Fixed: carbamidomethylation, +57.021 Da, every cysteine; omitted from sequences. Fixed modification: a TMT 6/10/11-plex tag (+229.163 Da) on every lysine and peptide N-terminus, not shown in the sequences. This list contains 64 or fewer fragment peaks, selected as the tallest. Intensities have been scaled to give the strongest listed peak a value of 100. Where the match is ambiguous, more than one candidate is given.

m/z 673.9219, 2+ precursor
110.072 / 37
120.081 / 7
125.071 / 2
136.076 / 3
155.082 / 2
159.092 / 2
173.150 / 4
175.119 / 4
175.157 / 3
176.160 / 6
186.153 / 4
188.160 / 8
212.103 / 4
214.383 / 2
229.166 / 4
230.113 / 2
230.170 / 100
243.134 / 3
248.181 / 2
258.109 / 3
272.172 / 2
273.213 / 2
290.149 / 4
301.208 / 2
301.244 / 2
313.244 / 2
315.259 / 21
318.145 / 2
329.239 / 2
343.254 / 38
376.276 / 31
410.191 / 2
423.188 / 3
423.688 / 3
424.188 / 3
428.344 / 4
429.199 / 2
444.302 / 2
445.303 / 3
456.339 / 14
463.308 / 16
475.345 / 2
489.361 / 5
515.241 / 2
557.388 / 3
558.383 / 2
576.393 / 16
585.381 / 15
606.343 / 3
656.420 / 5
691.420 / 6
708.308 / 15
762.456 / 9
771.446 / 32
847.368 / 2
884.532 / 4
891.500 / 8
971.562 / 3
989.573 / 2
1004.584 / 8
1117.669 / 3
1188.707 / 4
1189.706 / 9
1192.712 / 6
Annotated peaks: y(1)+ +K 376.276 | y(2)+ +S 463.308 | y(3)+ +I 576.393 | y(4)+ +D 691.420 | y(5)+ +A 762.456 | y(6)+ +E 891.500 | y(7)+ +I 1004.584 | b(1)+ +L 343.254 | b(2)+ +I 456.339 | b(3)+ +E 585.381 | b(4)+ +A 656.420 | b(5)+ +D 771.446 | b(6)+ +I 884.532 | b(7)+ +S 971.562 | y(3)-H2O+ 558.383 | a(1)+ 315.259 | a(2)+ 428.344 | a(3)+ 557.388 | IE internal 243.134 | IEAD internal 429.199 | intact tag 230.170
Match: LIEADISK
Est. probability: 99%
Modified residues: only the fixed ones | Chemical formula: C55[13C]8H109N11[15N]2O18 | Monoisotopic mass: 1345.8223 Da | Matched intensity: 65% | Cleavages seen: 7 of 7 | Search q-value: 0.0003 | Residues the ladder does not order: none

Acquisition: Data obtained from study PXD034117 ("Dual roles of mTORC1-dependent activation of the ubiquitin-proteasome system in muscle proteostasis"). Origin (species): Mus musculus. Proteomics of mouse muscle with chronic mTORC1 stimulation through muscle-specific Tsc1 deletion, with or without PKB/Akt stimulation, compared with controls. The study tests how mTORC1 drives ubiquitin-proteasome system stimulation and muscle atrophy. Sample details: material: skeletal muscle. The protein sample was treated with trypsin for digestion. Spectra from Q Exactive HF.